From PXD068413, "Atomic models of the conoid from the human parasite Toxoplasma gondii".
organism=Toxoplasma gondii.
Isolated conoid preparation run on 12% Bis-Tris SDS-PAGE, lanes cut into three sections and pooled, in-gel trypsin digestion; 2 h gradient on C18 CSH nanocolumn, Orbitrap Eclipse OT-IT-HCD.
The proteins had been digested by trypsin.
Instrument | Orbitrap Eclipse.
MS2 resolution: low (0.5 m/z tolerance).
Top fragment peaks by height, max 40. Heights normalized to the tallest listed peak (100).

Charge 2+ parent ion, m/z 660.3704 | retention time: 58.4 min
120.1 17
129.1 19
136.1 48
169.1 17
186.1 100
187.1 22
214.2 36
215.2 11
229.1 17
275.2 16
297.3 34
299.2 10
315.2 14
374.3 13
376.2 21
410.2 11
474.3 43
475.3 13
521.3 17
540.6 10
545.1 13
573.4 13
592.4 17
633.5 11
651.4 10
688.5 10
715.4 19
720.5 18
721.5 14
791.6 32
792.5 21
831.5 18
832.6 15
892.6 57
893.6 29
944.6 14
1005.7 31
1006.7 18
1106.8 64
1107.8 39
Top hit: NVTLTAQAFVGAK (prob. 0.99)
Theoretical neutral mass: 1318.7245 Da; Mass error: +1.3 ppm; Bonds covered: 9 of 12; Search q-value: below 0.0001; Organism: Toxoplasma gondii
Labelled peaks: [(275.2, "y3"), (374.3, "y4"), (521.3, "y5"), (592.4, "y6"), (720.5, "y7"), (791.6, "y8"), (892.6, "y9"), (1005.7, "y10"), (1106.8, "y11"), (214.2, "b2"), (315.2, "b3"), (129.1, "y1-H2O"), (545.1, "y11-H2O²⁺"), (410.2, "b4-H2O"), (186.1, "a2"), (651.4, "p-H2O²⁺"), (120.1, "imm F"), (792.5, "y8 13C"), (893.6, "y9 13C"), (1006.7, "y10 13C"), (1107.8, "y11 13C")]